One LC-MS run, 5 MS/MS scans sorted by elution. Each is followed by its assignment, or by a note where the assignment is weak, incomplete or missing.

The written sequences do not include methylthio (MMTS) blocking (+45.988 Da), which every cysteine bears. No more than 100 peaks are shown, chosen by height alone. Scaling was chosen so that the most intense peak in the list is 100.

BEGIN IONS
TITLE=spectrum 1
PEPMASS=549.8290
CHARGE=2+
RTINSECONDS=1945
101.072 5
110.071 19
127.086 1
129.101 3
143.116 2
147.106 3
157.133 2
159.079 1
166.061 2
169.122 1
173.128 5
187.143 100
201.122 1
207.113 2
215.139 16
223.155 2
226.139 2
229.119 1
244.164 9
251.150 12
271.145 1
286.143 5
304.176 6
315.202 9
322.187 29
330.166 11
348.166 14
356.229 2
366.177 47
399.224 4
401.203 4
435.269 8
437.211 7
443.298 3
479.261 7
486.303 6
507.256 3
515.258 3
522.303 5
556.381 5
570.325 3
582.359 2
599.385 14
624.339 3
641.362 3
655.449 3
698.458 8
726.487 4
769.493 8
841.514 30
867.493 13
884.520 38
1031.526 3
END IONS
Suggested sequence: IDTAVNKLPK (prob. 75%)
Peak assignments: y5 599.385, b3 330.166, y2 244.164, y7 769.493, y6 698.458, b4 401.203, y1-18 129.101, y5-17 582.359, b2 229.119, a2 201.122

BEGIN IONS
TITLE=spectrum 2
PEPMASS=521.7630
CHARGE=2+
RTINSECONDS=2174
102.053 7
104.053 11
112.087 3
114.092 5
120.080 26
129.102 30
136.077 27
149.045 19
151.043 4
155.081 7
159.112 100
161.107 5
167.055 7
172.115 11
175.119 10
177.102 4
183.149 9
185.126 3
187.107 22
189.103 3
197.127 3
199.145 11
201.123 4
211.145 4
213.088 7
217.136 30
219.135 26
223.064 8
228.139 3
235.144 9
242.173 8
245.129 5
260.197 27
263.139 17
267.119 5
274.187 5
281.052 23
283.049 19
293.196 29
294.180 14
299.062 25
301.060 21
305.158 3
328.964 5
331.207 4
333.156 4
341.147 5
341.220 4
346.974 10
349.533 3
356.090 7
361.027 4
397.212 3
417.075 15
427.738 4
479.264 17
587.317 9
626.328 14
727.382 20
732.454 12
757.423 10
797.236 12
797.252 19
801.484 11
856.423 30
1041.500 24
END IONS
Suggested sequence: SVETFGQFK (prob. 85%)
Peak assignments: a2 159.112, y7 856.423, y1-18 129.102, imm. F 120.080, b2 187.107, y6 727.382, y4 479.264, y2 294.180, y5 626.328, int. FGQ 333.156, y5-17^2+ 305.158

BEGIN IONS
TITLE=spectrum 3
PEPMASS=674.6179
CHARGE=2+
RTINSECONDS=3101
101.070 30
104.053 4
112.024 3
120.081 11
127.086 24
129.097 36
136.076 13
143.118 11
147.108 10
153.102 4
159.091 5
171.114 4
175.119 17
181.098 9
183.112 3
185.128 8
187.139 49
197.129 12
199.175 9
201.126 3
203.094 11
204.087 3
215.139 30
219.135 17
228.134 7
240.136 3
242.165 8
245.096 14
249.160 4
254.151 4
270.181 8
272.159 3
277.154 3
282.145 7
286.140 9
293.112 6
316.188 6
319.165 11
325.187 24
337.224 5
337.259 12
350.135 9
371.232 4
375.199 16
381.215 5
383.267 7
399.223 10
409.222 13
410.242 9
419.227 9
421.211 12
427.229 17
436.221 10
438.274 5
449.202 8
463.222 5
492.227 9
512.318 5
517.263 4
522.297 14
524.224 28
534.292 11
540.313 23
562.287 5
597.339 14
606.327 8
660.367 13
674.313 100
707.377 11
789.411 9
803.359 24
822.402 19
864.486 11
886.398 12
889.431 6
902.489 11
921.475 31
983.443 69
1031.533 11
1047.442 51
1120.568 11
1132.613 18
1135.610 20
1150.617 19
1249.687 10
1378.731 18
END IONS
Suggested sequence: not identified
A peptide near this m/z would explain some peaks: TLTIVDTGIGMTK (2+), giving b2 215.139, b3 316.188, y4 436.221, y6 606.327, y7 707.377, y8 822.402, y9 921.475, y11 1135.610

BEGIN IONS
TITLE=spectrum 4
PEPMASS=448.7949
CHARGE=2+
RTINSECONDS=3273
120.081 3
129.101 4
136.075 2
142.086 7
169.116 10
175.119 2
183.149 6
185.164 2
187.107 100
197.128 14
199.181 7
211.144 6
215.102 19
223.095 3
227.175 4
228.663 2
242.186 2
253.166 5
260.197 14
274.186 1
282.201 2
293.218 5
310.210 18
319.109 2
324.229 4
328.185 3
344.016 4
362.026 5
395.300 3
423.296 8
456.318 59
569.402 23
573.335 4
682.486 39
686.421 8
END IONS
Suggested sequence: DVILPVIK (prob. 70%)
Peak assignments: a2 187.107, y4 456.318, y6 682.486, y5 569.402, b2 215.102, int. LPV 310.210, y2 260.197, int. PV 197.128, int. VILP 423.296, int. IL-28 199.181, int. LP-28 183.149, int. LP 211.144, int. IL 227.175, y1-18 129.101, int. ILP 324.229, b3 328.185, y4^2+ 228.663, y2-18 242.186

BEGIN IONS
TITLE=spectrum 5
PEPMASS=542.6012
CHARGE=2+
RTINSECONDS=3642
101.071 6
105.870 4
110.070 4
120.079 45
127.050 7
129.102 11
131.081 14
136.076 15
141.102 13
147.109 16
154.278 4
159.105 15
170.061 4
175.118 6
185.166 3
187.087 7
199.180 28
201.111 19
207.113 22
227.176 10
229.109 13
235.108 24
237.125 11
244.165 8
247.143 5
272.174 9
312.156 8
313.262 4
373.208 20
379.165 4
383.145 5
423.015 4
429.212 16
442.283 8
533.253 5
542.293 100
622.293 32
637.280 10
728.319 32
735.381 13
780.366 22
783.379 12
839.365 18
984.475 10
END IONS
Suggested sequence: unassigned

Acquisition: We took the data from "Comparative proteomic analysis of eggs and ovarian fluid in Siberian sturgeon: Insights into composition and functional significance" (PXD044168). The biological material was derived from Acipenser baerii. enzyme=trypsin. Tandem mass spectra were obtained on Orbitrap Exploris 480.